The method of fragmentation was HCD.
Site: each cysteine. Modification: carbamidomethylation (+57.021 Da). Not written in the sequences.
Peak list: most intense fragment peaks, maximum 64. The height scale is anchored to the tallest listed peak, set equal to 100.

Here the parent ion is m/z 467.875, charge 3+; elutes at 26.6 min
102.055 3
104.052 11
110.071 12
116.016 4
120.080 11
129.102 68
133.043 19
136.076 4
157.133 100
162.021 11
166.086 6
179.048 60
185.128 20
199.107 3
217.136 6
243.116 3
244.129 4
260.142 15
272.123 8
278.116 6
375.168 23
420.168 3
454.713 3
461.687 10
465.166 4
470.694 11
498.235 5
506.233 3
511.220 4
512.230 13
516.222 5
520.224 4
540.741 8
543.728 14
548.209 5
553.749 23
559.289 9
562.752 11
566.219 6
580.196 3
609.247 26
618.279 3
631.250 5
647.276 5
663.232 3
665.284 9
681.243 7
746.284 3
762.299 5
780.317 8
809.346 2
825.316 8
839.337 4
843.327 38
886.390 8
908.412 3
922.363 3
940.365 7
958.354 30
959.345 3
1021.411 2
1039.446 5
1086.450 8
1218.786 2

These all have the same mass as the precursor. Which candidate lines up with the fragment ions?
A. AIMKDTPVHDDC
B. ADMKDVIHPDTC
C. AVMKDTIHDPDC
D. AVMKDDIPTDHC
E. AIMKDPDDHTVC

E
b and y ion matches: 8 for A, 1 for B, 1 for C, 1 for D and 14 for E.

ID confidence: 99%
Matched peaks:
m/z 157.13: a2
m/z 179.05: y1
m/z 843.33: y7
m/z 958.35: y8
m/z 609.25: y10^2
m/z 553.75: b10-H2O^2
m/z 375.17: int. MKD
m/z 185.13: b2
m/z 133.04: immonium C(cam)
m/z 260.14: int. MK
m/z 543.73: y9^2
m/z 512.23: b9^2
m/z 110.07: immonium H
m/z 562.75: b10^2
m/z 104.05: immonium M
m/z 665.28: int. PDDHTV
m/z 559.29: b5
m/z 825.32: y7-H2O
m/z 886.39: b8
m/z 1086.45: y9
m/z 278.12: y2
m/z 566.22: int. PDDHT
m/z 631.25: y5
m/z 516.22: y4
m/z 244.13: int. KD